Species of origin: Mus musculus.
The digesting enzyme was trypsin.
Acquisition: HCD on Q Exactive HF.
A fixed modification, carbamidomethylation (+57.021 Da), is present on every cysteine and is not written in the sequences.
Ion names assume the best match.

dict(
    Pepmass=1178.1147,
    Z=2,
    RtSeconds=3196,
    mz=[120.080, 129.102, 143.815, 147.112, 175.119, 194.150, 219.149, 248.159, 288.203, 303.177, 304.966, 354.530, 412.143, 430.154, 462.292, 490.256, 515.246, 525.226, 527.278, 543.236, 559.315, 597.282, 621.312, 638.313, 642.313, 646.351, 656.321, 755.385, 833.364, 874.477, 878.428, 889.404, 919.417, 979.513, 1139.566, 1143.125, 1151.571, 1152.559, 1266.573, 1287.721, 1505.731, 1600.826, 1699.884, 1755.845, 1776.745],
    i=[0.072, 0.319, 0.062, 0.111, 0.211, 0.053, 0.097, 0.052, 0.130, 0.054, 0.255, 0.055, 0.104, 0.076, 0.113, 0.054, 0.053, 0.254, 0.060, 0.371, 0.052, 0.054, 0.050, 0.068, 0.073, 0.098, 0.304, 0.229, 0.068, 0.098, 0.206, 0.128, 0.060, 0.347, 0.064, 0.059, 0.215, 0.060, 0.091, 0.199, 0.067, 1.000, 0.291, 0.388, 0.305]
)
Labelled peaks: y1 +K = 147.112 | y2 +T = 248.159 | y4 +TL = 462.292 | y8 = 874.477 | y12 = 1287.721 | y15 +PSE = 1600.826 | y16 +V = 1699.884 | b4 = 430.154 | b5 +L = 543.236 | b6 +I = 656.321 | b7 +V = 755.385 | y1-H2O = 129.102 | b4-H2O = 412.143 | b5-H2O = 525.226 | b6-H2O = 638.313 | a5 = 515.246
Peptide: EGDQLIVPSEPTKSPESVTLTK (fairly confident)
Calculated monoisotopic mass: 2354.2217 Da; Backbone bonds with an ion: 9 of 21; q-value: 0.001; Protein's organism: Mus musculus; Measured neutral mass: 2354.215 Da; Stretches of unproven order: E1-Q4, P8-E10, P11-S14, P15-V18, T19-L20